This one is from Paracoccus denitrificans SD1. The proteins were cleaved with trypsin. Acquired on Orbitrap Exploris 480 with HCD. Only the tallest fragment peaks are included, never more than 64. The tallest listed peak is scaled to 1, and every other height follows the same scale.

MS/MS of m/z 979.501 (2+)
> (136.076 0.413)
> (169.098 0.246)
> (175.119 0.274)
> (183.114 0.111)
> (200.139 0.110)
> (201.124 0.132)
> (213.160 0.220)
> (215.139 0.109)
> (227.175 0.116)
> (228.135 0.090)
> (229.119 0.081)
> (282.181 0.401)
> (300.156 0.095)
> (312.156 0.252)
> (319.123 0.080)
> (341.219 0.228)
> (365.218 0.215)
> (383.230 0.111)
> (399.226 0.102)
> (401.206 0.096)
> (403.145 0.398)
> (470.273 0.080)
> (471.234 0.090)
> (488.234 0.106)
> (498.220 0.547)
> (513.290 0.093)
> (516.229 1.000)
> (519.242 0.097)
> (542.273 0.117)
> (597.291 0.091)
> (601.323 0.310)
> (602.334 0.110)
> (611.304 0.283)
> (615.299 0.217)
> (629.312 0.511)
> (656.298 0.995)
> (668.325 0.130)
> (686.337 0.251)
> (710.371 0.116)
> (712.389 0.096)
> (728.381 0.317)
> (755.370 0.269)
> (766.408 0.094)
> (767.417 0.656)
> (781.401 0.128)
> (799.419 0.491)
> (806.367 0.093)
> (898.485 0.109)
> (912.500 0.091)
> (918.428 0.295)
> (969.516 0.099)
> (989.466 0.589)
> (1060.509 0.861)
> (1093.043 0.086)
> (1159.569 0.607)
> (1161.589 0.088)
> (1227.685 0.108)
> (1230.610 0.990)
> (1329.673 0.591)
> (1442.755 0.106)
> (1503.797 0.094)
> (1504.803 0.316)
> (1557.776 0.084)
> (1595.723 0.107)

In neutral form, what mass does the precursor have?
Using (m/z − 1.00728) × 2, the mass is 1956.987 Da.

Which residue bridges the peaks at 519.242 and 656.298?
The observed gap, 137.056, agrees with the residue mass of histidine (H), 137.059.

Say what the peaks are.
319.123 [y4], 519.242 [y6], 656.298 [y7], 755.370 [y8], 918.428 [y9], 989.466 [y10], 1060.509 [y11], 1159.569 [y12], 1230.610 [y13], 1329.673 [y14], 1442.755 [y15], 1557.776 [y16], 201.124 [b2], 401.206 [b4], 516.229 [b5], 629.312 [b6], 728.381 [b7], 799.419 [b8], 898.485 [b9], 969.516 [b10], 183.114 [b2-H2O], 312.156 [b3-H2O], 498.220 [b5-H2O], 611.304 [b6-H2O], 710.371 [b7-H2O], 781.401 [b8-H2O], 488.234 [a5], 213.160 [int IV], 228.135 [int LGG], 229.119 [int DI], 300.156 [int ADI], 341.219 [int VAVA], 399.226 [int ADIV], 403.145 [int SEAD], 471.234 [int AYVH], 136.076 [Y immonium]

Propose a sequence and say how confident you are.
LSEADIVAVAAYVHSLGGGE
Confidence: 99%
Not ruled out: n/a

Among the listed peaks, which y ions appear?
y4, y6, y7, y8, y9, y10, y11, y12, y13, y14, y15 and y16.

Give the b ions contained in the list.
b2, b4, b5, b6, b7, b8, b9 and b10.

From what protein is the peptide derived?
Cbb3-type cytochrome c oxidase subunit CcoP (ccoP, A1B348), residues 330 to 349.

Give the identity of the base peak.
The peak at m/z 516.229 comes from b5, that is, the first 5 residues (LSEAD), charge 1+.